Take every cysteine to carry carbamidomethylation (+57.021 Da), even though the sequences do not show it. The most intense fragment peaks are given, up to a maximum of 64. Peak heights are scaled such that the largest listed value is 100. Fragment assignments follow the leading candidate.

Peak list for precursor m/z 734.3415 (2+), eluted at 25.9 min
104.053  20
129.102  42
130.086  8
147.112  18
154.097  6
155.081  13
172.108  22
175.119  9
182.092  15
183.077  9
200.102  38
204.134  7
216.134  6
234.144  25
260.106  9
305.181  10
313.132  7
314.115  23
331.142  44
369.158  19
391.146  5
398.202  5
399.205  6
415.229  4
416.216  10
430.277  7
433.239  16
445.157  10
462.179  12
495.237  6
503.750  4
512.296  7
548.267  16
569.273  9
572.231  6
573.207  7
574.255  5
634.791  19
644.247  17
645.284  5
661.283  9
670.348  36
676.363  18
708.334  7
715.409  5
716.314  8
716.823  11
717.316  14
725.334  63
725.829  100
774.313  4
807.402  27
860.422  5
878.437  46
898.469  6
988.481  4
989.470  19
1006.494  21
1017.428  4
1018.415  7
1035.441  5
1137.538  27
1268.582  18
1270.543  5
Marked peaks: [(147.112, "y1 +K"), (234.144, "y2 +S"), (305.181, "y3 +A"), (433.239, "y4 +Q"), (548.267, "y5 +D"), (676.363, "y6 +K"), (807.402, "y7 +M"), (878.437, "y8 +A"), (1006.494, "y9 +Q"), (503.750, "y9++"), (1137.538, "y10 +M"), (569.273, "y10++"), (1268.582, "y11 +M"), (634.791, "y11++"), (200.102, "b2 +QA"), (331.142, "b3 +M"), (462.179, "b4 +M"), (661.283, "b6 +QA"), (1035.441, "b9 +MKD"), (129.102, "y1-H2O"), (130.086, "y1-NH3"), (216.134, "y2-H2O"), (415.229, "y4-H2O"), (416.216, "y4-NH3"), (860.422, "y8-H2O"), (988.481, "y9-H2O"), (989.470, "y9-NH3"), (495.237, "y9-NH3++"), (182.092, "b2-H2O"), (183.077, "b2-NH3"), (313.132, "b3-H2O"), (314.115, "b3-NH3"), (445.157, "b4-NH3"), (572.231, "b5-H2O"), (644.247, "b6-NH3"), (774.313, "b7-H2O"), (1017.428, "b9-H2O"), (1018.415, "b9-NH3"), (172.108, "a2"), (725.334, "prec-H2O++"), (725.829, "prec-NH3++"), (260.106, "int MQ"), (391.146, "int MMQ"), (104.053, "immonium M")]
Best candidate: QAMMQAMKDQASK
Probability: 0.99
Other contenders: none
Calculated monoisotopic mass: 1466.6680 Da
Measured neutral mass: 1466.668 Da
Order not fixed by the main ion series: Q1-A2

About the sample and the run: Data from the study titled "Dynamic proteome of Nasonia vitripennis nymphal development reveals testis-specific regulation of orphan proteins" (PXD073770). The sample comes from Nasonia vitripennis. Cleaved with trypsin. The peptides were measured on Q Exactive HF.